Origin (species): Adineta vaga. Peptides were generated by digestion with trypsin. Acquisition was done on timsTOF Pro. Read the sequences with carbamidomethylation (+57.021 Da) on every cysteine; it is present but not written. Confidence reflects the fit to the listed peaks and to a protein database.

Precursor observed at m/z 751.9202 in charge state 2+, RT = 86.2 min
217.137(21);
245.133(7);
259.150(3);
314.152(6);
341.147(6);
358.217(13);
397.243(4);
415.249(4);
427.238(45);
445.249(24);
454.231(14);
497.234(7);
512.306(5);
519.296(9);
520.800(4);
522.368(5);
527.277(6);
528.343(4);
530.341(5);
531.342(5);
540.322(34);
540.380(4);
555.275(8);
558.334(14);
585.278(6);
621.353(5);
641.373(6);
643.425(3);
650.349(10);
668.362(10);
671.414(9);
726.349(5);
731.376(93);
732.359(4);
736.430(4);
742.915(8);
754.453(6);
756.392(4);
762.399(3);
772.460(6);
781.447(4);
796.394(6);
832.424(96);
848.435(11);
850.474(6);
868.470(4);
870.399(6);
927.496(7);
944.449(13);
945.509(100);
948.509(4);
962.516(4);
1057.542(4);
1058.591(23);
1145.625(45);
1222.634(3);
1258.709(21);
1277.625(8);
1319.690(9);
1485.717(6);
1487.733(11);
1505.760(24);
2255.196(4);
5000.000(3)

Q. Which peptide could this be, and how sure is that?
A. {"MLLSILTPDQIMK": 0.99}

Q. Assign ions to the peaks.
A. a2 = 217.137, b2 = 245.133, int(PDQ) = 341.147, b3 = 358.217, b4-H2O = 427.238, b4 = 445.249, int(PDQI) = 454.231, y4 = 519.296, y9-H2O^2 = 520.800, a5 = 530.341, b5-H2O = 540.322, b5 = 558.334, a6 = 643.425, b6 = 671.414, y6 = 731.376, p-H2O^2 = 742.915, b7-H2O = 754.453, b7 = 772.460, y7 = 832.424, y8-H2O = 927.496, y8 = 945.509, y9 = 1058.591, y10 = 1145.625, y11 = 1258.709

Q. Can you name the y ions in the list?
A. y4, y6, y7, y8, y9, y10 and y11.

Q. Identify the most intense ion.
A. You are looking at y8 at m/z 945.509, which corresponds to the last 8 residues (LTPDQIMK), charge 1+.